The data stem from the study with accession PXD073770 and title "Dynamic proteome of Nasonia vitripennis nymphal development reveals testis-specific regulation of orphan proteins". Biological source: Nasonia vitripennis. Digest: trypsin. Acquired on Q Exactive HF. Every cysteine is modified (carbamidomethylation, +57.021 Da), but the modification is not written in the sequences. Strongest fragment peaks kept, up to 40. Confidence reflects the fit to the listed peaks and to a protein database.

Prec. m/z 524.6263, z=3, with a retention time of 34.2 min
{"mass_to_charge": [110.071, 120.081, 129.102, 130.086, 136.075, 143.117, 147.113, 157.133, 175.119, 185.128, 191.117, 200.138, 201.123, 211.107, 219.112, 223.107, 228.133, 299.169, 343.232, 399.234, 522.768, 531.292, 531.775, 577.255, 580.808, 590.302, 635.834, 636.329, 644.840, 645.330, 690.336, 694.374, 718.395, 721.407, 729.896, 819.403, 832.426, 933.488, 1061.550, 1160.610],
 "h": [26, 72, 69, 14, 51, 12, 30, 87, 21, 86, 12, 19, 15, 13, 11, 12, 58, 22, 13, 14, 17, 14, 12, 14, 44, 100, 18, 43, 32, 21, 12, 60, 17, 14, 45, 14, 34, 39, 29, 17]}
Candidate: IAVQVQTNKPFNGR 0.99
PTMs: none
Molecular formula: C69H114N22O20
Theoretical neutral mass: 1570.8580 Da
Precursor mass error: -0.6 ppm
Backbone bonds with an ion: 10 of 13
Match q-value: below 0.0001
Observed mass: 1570.857 Da
Order taken from the database: P10-G13
Peaks accounted for: 590.302 y5, 157.133 a2, 185.128 b2, 120.081 F immonium, 694.374 y12²⁺, 228.133 int. VQ, 729.896 y13²⁺, 580.808 y10²⁺, 636.329 y11-NH3²⁺, 933.488 y8, 832.426 y7, 644.840 y11²⁺, 1061.550 y9, 299.169 int. AVQ, 175.119 y1, 200.138 int. VQ-CO, 635.834 y11-H2O²⁺, 718.395 y6, 1160.610 y10, 522.768 y9-NH3²⁺